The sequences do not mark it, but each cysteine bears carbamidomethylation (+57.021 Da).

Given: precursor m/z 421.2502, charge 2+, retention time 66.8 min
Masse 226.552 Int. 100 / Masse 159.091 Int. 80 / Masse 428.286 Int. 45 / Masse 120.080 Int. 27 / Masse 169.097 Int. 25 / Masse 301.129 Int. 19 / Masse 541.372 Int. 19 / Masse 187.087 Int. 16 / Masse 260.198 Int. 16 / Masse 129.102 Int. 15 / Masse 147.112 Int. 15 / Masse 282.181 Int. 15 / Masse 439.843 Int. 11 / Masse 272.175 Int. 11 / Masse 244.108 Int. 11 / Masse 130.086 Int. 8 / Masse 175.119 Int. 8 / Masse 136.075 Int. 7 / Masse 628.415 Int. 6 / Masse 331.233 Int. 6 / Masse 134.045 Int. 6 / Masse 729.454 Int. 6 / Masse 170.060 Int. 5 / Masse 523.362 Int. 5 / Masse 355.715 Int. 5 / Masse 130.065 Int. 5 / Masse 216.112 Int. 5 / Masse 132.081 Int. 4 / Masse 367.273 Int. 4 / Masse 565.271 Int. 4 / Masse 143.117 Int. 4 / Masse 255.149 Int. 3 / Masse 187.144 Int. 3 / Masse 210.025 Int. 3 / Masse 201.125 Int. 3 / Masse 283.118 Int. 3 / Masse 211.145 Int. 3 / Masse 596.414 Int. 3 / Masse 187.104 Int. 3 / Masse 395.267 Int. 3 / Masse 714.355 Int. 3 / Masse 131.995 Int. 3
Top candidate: GGWIPAIK
Estimated confidence: 50%
Competing matches: GGWLPAIK (50%)
Observed mass: 840.486 Da
Annotated peaks (first sequence):
Masse 226.552 Int. 100 unknown / Masse 159.091 Int. 80 Imm-W / Masse 428.286 Int. 45 y4 / Masse 120.080 Int. 27 unknown / Masse 169.097 Int. 25 unknown / Masse 301.129 Int. 19 b3 / Masse 541.372 Int. 19 y5 / Masse 187.087 Int. 16 unknown / Masse 260.198 Int. 16 y2 / Masse 129.102 Int. 15 y1-H2O / Masse 147.112 Int. 15 y1 / Masse 282.181 Int. 15 internal IPA / Masse 439.843 Int. 11 unknown / Masse 272.175 Int. 11 unknown / Masse 244.108 Int. 11 unknown / Masse 130.086 Int. 8 y1-NH3 / Masse 175.119 Int. 8 unknown / Masse 136.075 Int. 7 unknown / Masse 628.415 Int. 6 unknown / Masse 331.233 Int. 6 y3 / Masse 134.045 Int. 6 unknown / Masse 729.454 Int. 6 unknown / Masse 170.060 Int. 5 unknown / Masse 523.362 Int. 5 unknown / Masse 355.715 Int. 5 y6-NH3++ / Masse 130.065 Int. 5 unknown / Masse 216.112 Int. 5 unknown / Masse 132.081 Int. 4 unknown / Masse 367.273 Int. 4 unknown / Masse 565.271 Int. 4 unknown / Masse 143.117 Int. 4 unknown / Masse 255.149 Int. 3 unknown / Masse 187.144 Int. 3 unknown / Masse 210.025 Int. 3 unknown / Masse 201.125 Int. 3 unknown / Masse 283.118 Int. 3 b3-H2O / Masse 211.145 Int. 3 unknown / Masse 596.414 Int. 3 unknown / Masse 187.104 Int. 3 unknown / Masse 395.267 Int. 3 internal IPAI / Masse 714.355 Int. 3 unknown / Masse 131.995 Int. 3 unknown

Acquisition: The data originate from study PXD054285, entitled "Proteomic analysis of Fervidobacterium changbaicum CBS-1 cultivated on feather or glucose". Species sampled: Fervidobacterium changbaicum. The sample: strain: CBS-1; genome: CP026721. Protein cleavage by trypsin. MS instrument: Orbitrap Exploris 480.